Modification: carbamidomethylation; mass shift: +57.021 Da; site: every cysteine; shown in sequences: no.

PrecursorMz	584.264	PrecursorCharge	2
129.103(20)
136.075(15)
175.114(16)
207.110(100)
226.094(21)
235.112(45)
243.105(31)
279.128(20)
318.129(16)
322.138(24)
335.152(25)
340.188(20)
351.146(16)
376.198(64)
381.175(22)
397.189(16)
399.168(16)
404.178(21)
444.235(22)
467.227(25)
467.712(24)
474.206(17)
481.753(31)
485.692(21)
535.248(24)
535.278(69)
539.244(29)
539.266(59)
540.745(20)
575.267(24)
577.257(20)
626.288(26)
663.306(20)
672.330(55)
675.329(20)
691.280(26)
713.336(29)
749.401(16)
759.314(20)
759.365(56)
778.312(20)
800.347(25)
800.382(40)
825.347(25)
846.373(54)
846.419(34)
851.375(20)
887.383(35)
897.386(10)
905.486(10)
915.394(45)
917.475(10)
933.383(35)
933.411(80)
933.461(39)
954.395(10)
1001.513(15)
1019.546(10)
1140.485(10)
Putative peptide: SFSSSHSLCR
Certainty: very high
Modified residues: only the fixed ones | Elemental formula: C47H74N16O17S | Calculated monoisotopic mass: 1166.5139 Da | Explained intensity: 32% | Cleavages seen: 6 of 9 | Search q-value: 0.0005 | From protein: Zinc finger protein 532 (ZNF532, Q9HCE3) | Species: Homo sapiens | Measured neutral mass: 1166.513 Da | Order not fixed by the main ion series: H6-L8, C9-R10
Marked peaks: 207.11 (a2), 235.11 (b2), 318.13 (y2-NH3), 322.14 (b3), 335.15 (y2), 540.75 (y9^2), 575.27 (precursor-H2O^2), 672.33 (y5), 759.37 (y6), 846.37 (y7), 915.39 (y8-H2O), 933.41 (y8)

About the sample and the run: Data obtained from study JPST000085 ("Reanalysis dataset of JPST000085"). The sample was obtained from Homo sapiens. Recorded for this sample: strain: 585A1 induced pluripotent stem cell line; material: cells. Protease for the digest: trypsin. MS used: TripleTOF 5600.